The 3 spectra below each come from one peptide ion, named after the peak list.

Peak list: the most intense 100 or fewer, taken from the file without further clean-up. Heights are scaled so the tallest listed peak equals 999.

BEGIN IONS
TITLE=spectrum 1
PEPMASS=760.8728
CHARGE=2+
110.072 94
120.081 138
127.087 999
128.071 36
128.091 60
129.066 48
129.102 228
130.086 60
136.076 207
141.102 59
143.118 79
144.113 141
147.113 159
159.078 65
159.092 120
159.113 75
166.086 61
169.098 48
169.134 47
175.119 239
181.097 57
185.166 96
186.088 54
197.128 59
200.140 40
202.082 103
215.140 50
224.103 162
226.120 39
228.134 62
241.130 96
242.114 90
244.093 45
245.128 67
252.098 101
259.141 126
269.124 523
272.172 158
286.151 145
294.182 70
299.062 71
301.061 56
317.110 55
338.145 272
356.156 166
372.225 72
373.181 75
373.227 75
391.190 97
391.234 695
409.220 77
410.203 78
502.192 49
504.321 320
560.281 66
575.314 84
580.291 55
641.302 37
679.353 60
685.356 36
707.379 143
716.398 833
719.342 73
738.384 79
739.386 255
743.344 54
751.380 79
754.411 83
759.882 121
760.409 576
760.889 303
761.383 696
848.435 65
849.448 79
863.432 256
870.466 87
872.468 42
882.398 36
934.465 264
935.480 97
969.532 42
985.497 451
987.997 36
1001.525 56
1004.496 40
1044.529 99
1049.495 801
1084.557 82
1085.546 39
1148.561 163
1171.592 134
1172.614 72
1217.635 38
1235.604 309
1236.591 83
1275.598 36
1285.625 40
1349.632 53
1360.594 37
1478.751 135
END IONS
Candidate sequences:
- K[+43.0058]NSVDAM[+15.9949]PDLPFK 0.90
Modifications: carbamylation on K1 and oxidation on M7
Precursor error: -2.0 ppm
Matched intensity: 42%
Identified fragments: 120.081 Imm-F | 129.102 y1-H2O | 130.086 y1-NH3 | 144.113 a1 | 147.113 y1 | 269.124 b2-NH3 | 286.151 b2 | 294.182 y2 | 356.156 b3-NH3 | 373.181 b3 | 391.234 y3 | 504.321 y4 | 716.398 y6 | 863.432 y7 | 870.466 y8-CH4SO | 934.465 y8 | 985.497 y9-CH4SO | 1049.495 y9 | 1148.561 y10 | 1171.592 y11-CH4SO | 1235.604 y11 | 1349.632 y12

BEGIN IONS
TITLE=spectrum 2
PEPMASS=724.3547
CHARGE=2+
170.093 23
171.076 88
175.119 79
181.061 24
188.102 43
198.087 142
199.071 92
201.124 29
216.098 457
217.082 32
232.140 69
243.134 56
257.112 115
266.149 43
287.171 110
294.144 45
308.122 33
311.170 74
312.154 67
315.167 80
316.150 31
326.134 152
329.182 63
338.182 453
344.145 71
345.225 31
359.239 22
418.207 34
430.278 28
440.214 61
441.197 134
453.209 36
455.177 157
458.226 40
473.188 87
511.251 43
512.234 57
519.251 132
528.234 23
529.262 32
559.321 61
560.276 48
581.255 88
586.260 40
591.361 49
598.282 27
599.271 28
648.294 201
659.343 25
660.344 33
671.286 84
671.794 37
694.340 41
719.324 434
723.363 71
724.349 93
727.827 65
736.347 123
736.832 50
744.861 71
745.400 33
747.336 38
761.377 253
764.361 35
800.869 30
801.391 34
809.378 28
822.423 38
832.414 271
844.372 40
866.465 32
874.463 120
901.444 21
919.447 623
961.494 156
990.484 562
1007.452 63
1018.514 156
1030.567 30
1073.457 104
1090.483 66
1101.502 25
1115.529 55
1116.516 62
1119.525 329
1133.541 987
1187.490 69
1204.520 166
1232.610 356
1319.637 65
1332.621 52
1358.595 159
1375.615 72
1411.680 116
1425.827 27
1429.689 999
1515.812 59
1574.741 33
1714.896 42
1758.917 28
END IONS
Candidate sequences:
- QSLEASLAETE[+57.0215]GR 0.90
Modifications: carbamidomethylation on E11
Precursor error: -0.1 ppm
Matched intensity: 41%
Identified fragments: 175.119 y1 | 188.102 a2 | 198.087 b2-H2O | 199.071 b2-NH3 | 201.124 internal SL | 216.098 b2 | 232.140 y2 | 243.134 internal LE | 311.170 b3-H2O | 312.154 b3-NH3 | 329.182 b3 | 418.207 y3 | 440.214 b4-H2O | 441.197 b4-NH3 | 458.226 b4 | 511.251 b5-H2O | 512.234 b5-NH3 | 519.251 y4 | 529.262 b5 | 598.282 b6-H2O | 599.271 b6-NH3 | 648.294 y5 | 719.324 y6 | 724.349 parent^2+ | 832.414 y7 | 901.444 y8-H2O | 919.447 y8 | 990.484 y9 | 1119.525 y10 | 1232.610 y11 | 1319.637 y12

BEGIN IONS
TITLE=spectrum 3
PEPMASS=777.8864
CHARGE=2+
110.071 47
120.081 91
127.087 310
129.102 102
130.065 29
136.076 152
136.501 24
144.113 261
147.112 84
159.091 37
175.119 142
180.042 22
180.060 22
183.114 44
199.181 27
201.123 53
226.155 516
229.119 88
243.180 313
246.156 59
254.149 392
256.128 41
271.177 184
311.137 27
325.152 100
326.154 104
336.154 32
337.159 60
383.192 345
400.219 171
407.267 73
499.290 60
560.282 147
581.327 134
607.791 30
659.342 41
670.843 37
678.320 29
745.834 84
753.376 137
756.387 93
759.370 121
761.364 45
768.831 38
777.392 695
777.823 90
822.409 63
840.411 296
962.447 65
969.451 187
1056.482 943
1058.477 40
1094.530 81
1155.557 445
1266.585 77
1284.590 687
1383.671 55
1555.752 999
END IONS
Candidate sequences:
- K[+43.0058]VEVSESGDSSFIK 0.90
Modifications: carbamylation on K1
Precursor error: +0.6 ppm
Matched intensity: 54%
Identified fragments: 120.081 Imm-F | 129.102 y1-H2O | 144.113 a1 | 147.112 y1 | 201.123 internal VE-CO | 229.119 internal VE | 243.180 a2 | 254.149 b2-NH3 | 271.177 b2 | 383.192 b3-NH3 | 400.219 b3 | 407.267 y3 | 499.290 b4 | 581.327 y5 | 753.376 y7 | 822.409 y8-H2O | 840.411 y8 | 969.451 y9 | 1056.482 y10 | 1155.557 y11 | 1266.585 y12-H2O | 1284.590 y12 | 1383.671 y13

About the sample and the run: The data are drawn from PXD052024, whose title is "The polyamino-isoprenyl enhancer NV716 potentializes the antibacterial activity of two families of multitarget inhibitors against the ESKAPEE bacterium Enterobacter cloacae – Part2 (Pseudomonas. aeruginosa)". Taxonomy: Pseudomonas aeruginosa BWHPSA046. Digestion of the proteins employed trypsin. Instrument | Q Exactive Plus. Processing: isotope clusters collapsed and converted to charge 1; other peaks left as measured.